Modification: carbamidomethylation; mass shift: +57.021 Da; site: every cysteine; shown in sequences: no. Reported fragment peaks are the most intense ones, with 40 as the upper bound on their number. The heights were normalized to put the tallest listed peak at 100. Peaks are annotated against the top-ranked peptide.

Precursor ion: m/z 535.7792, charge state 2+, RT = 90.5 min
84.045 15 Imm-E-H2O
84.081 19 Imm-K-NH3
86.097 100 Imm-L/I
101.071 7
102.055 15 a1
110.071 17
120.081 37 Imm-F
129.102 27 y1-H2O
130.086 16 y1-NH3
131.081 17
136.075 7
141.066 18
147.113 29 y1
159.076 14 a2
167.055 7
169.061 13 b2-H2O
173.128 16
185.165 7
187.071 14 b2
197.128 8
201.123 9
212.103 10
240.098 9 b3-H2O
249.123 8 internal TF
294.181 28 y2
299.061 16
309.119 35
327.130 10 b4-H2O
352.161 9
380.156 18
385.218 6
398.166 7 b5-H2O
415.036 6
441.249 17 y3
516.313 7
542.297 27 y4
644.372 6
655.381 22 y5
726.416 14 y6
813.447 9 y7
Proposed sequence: EGASALTFFK
Certainty: 0.99
Could also be: none in contention
Modified residues: none; Formula: C50H75N11O15; Monoisotopic mass: 1069.5444 Da; Explained intensity: 66%; Cleavages seen: 8 of 9; Precursor neutral mass: 1069.544 Da; Order not shown by the fragments: E1-G2

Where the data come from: The biological source of the sample is Dicentrarchus labrax. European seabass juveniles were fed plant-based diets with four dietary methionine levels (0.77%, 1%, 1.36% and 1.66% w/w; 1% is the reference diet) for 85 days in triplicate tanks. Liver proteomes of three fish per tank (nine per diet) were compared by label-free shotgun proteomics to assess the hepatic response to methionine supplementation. Sample conditions: material: liver; time: 85 days of feeding. For digestion, trypsin was used. The measurements were made on Q Exactive.